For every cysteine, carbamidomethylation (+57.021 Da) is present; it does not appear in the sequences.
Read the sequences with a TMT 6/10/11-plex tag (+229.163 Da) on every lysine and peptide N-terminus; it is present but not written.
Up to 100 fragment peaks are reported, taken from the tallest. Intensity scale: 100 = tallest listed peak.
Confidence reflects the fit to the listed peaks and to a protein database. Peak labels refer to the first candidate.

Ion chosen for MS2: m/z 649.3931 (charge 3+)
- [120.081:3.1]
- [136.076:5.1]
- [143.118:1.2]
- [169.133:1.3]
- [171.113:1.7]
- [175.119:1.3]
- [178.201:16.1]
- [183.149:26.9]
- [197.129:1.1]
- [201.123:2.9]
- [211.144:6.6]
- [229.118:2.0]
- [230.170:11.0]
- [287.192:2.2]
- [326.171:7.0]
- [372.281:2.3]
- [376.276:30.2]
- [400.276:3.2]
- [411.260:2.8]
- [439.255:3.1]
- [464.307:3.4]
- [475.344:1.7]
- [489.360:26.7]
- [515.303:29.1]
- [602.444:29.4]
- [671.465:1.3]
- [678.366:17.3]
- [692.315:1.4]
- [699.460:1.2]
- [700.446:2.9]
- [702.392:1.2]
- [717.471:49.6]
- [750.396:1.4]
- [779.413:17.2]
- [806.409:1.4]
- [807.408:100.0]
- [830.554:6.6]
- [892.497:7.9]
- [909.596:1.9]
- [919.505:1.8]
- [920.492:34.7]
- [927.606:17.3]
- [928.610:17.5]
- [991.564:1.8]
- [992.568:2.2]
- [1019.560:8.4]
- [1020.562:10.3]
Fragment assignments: 807.408 = b5+, 717.471 = y4+, 920.492 = b6+, 376.276 = y1+, 602.444 = y3+, 515.303 = b3+, 183.149 = internal-PI-CO, 489.360 = y2+, 928.610 = y6+ iso1, 678.366 = b4+, 927.606 = y6+, 779.413 = a5+, 230.170 = intact tag, 1020.562 = b7+ iso1, 1019.560 = b7+, 892.497 = a6+, 326.171 = internal-PIN[Deamidated], 830.554 = y5+, 211.144 = internal-PI, 136.076 = immonium Y, 464.307 = y6++, 400.276 = b2+, 439.255 = internal-EIVP, 201.123 = internal-ID-CO, 700.446 = y4-NH3+, 372.281 = a2+, 287.192 = b1+, 992.568 = a7+ iso1, 229.118 = internal-ID, 991.564 = a7+, 169.133 = internal-VP-CO, 699.460 = y4-H2O+, 197.129 = internal-VP
Candidates, best first: {"GIDYEIVPIN[Deamidated]LIK": "very strong, 99%"}
Modifications: deamidation on N10
Theoretical neutral mass: 1945.1542 Da
Bond coverage: 12 of 12
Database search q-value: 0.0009
From protein: Maleylacetoacetate isomerase (Gstz1, Q9WVL0)
Location: 28-40
Measured neutral mass: 1945.157 Da

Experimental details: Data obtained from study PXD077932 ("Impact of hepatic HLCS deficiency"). Organism(s): Mus musculus. The sample: run type: fraction series; material: liver; genotype: Hlcs floxed; time: 24 h fasted; tmt mix: eGFP-injected control and iCre-injected Hlcs liver knockout; fraction: 5. Proteins were digested with trypsin. Tandem mass spectra were obtained on Orbitrap Fusion Lumos by means of HCD fragmentation.